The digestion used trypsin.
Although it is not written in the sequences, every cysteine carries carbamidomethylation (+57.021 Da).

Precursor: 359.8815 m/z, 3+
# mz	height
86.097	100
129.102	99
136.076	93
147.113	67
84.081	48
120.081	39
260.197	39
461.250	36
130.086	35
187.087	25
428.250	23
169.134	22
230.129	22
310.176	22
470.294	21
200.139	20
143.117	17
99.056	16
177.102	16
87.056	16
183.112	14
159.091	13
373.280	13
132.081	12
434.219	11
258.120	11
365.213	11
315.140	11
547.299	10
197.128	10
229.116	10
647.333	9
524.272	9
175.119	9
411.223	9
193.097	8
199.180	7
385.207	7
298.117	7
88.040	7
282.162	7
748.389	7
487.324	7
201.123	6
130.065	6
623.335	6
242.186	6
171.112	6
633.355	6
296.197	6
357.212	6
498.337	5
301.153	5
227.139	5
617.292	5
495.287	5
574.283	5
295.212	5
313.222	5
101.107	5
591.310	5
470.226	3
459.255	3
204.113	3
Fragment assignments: 84.08 = immonium K-NH3; 86.10 = immonium L/I; 87.06 = immonium N; 88.04 = immonium D; 101.11 = immonium K; 129.10 = y1-H2O; 130.09 = y1-NH3; 136.08 = immonium Y; 147.11 = y1; 183.11 = b2-NH3; 200.14 = b2; 201.12 = internal ID-CO; 229.12 = internal ID; 242.19 = y2-H2O; 260.20 = y2; 295.21 = b3-H2O; 296.20 = b3-NH3; 313.22 = b3; 357.21 = internal KID; 373.28 = y3; 411.22 = b4-NH3; 428.25 = b4; 470.29 = y4-NH3; 487.32 = y4; 495.29 = y8-NH3++; 574.28 = b5-NH3; 591.31 = b5; 633.36 = y5-NH3; 748.39 = y6-NH3
Top hit: AKIDYNLLK (0.99)
Modified residues: none; Elemental formula: C50H84N12O14; Backbone bonds with an ion: 7 of 8; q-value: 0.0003; Neutral mass: 1076.623 Da; Order taken from the database: A1-K2